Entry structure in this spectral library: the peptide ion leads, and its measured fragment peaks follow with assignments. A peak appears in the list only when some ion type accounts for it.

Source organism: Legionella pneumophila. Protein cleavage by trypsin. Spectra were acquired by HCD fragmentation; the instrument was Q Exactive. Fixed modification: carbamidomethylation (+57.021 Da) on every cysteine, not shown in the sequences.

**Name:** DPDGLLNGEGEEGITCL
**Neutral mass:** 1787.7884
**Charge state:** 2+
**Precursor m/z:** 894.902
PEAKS
102.056[6%] (imm. E),
133.043[27%] (imm. C(cam)),
187.072[8%] (internal-GE),
213.087[7%] (b2),
215.139[7%] (internal-IT),
234.091[11%] (internal-TC-28),
262.086[80%] (internal-TC),
274.122[24%] (y2-18),
292.133[100%] (y2),
383.193[10%] (internal-PDGL),
385.136[12%] (b4),
393.181[57%] (y3),
470.226[11%] (a5),
498.220[28%] (b5),
611.305[25%] (b6),
725.348[12%] (b7),
911.413[11%] (b9),
1097.477[6%] (b11),
1266.519[7%] (b13-17),
1283.541[15%] (b13)
Reliability: near certain, 99%